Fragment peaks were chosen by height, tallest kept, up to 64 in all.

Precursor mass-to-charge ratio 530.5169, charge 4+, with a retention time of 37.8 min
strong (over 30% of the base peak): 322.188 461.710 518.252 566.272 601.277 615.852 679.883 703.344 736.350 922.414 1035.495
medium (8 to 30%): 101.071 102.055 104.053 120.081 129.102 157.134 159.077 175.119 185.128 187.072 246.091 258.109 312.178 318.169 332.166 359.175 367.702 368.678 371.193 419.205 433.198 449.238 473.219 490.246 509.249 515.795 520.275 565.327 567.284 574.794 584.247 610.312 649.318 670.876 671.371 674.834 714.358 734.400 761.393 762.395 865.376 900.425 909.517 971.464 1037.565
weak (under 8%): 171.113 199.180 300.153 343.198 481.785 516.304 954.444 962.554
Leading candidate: MNINQLGEAILGESEAHHR
Estimated probability: 99%
Could also be: none in contention
Modifications: none; Chemical formula: C88H143N29O30S; Monoisotopic mass: 2118.0276 Da; Precursor mass error: +5.1 ppm; Share of listed intensity explained: 64%; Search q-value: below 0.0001; Observed mass: 2118.038 Da; Residues the ladder does not order: M1-N2
Ion assignments: 101.071 (Q immonium), 102.055 (E immonium), 104.053 (M immonium), 157.134 (internal AI-CO), 159.077 (internal GE-CO), 171.113 (internal LG), 175.119 (y1), 185.128 (internal AI), 187.072 (internal GE), 246.091 (b2), 258.109 (internal GEA), 300.153 (internal LGE), 312.178 (y2), 359.175 (b3), 368.678 (y6^2), 371.193 (internal LGEA), 433.198 (y7^2), 449.238 (y3), 461.710 (y8^2), 473.219 (b4), 509.249 (y9-H2O^2), 518.252 (y9^2), 520.275 (y4), 574.794 (y10^2), 584.247 (b5-NH3), 601.277 (b5), 610.312 (y11^2), 649.318 (y5), 674.834 (y12^2), 703.344 (y13^2), 714.358 (b6), 736.350 (y6), 900.425 (b8), 922.414 (y8), 954.444 (b9-NH3), 971.464 (b9), 1035.495 (y9)
Probable co-eluting peptide: DFRFPVQTVIRPNLDFR, 4+, precursor 530.79. Ions: 322.188 (y2), 419.205 (b3), 566.272 (b4), 761.393 (y6), 762.395 (b6)

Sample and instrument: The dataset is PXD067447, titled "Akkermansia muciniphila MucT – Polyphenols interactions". Species: Akkermansia muciniphila ATCC BAA-835. Conditions of this sample: strain: MucT (ATCC BAA-835); material: cells; medium: basal medium; treatment: vehicle control; time: 12 h. Proteins were cut into peptides with trypsin. The spectra come from Orbitrap Exploris 480, and fragmentation was by HCD.